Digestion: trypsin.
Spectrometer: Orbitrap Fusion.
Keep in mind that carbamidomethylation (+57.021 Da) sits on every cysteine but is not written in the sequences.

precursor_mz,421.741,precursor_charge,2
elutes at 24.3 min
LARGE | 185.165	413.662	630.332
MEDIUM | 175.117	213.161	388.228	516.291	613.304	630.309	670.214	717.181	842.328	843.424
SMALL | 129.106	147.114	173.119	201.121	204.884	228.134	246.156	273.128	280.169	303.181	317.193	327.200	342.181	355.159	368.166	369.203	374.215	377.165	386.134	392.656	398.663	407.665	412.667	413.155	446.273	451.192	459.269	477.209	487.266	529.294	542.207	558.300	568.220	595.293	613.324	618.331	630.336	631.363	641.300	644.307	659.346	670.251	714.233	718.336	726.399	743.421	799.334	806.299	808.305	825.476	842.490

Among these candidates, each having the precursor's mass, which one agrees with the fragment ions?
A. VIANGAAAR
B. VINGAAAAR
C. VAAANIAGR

B.

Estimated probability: 0.99
Fragment matches:
175.117: y1
185.165: a2
213.161: b2
228.134: int. IN
246.156: y2
317.193: y3
327.200: b3
388.228: y4
459.269: y5
516.291: y6
613.304: y7-NH3
630.332: y7
726.399: y8-NH3
743.421: y8
842.490: p